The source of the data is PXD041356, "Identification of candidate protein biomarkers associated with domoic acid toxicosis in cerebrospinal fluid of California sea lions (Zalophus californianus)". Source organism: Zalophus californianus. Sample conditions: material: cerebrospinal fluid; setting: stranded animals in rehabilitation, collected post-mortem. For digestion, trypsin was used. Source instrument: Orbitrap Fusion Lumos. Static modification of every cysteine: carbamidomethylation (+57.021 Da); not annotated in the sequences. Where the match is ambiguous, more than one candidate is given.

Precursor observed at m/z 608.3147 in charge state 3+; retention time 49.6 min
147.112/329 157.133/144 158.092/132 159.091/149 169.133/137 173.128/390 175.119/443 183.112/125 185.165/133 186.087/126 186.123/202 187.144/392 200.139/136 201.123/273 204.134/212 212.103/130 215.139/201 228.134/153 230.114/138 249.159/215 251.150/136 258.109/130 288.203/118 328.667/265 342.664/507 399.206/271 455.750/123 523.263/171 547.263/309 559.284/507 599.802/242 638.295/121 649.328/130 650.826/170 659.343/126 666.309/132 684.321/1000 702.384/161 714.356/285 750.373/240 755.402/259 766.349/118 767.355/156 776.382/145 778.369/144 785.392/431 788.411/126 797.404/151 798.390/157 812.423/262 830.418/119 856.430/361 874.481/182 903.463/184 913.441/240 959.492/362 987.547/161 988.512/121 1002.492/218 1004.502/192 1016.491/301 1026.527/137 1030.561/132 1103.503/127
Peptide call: QRFDHILYTGSMAVGK [0.99]
Chemical formula: C81H127N23O23S
Theoretical neutral mass: 1821.9196 Da
Error: +1.5 ppm
Matched intensity: 31%
Protein match: Aldehyde dehydrogenase (ALDH3A2, A0A6J2FPP9)
Protein positions: 176-191
Stretches of unproven order: Q1-D4, G10-V14
Interpreted peaks: y1 (147.11); y2-H2O (186.12); y2 (204.13); internal-AVG (228.13); b5++ (342.66); b6++ (399.21); b7++ (455.75); b4 (547.26); y7 (649.33); b11-H2O++ (650.83); b5-H2O (666.31); b5 (684.32); y8 (750.37); b6 (797.40); y9 (913.44); y10 (1026.53)